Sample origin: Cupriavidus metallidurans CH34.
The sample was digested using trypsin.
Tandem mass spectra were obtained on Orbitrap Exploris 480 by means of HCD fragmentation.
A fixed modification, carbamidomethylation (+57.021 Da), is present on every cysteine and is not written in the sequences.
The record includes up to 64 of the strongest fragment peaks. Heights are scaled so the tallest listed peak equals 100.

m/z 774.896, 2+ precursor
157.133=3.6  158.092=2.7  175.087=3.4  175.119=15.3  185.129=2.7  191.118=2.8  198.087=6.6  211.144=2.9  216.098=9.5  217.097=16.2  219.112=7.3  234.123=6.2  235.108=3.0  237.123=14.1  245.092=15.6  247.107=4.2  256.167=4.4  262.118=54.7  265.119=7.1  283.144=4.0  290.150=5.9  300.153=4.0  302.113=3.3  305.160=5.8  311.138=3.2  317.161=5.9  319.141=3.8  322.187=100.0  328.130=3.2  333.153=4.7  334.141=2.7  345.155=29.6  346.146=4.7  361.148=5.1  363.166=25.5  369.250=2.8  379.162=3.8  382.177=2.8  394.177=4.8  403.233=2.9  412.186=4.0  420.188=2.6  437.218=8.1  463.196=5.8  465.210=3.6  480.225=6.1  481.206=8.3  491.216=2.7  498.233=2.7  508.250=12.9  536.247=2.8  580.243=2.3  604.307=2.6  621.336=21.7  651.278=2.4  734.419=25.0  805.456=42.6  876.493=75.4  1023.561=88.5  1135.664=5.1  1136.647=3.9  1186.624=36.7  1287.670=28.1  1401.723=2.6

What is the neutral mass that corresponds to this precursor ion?
First m/z − 1.00728, then × 2: 1547.777 Da.

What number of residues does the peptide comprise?
Peptide length = 13 residues.

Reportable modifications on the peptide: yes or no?
Nope.

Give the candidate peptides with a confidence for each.
FNTYFAALLADFR
Match confidence: 99%

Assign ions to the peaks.
175.119	y1
322.187	y2
437.218	y3
508.250	y4
621.336	y5
734.419	y6
805.456	y7
403.233	y7++
876.493	y8
1023.561	y9
1186.624	y10
1287.670	y11
1401.723	y12
262.118	b2
363.166	b3
158.092	y1-NH3
305.160	y2-NH3
420.188	y3-NH3
604.307	y5-NH3
245.092	b2-NH3
345.155	b3-H2O
234.123	a2
157.133	AL-CO internal
185.129	AL internal
191.118	FA-CO internal
198.087	NT-H2O internal
216.098	NT internal
219.112	FA internal
237.123	TY-CO internal
247.107	TY-H2O internal
256.167	AAL internal
265.119	TY internal
283.144	YF-CO internal
290.150	FAA internal
300.153	LAD internal
311.138	YF internal
334.141	ADF internal
361.148	NTY-H2O internal
369.250	AALL internal
379.162	NTY internal
382.177	YFA internal
394.177	TYF-H2O internal
412.186	TYF internal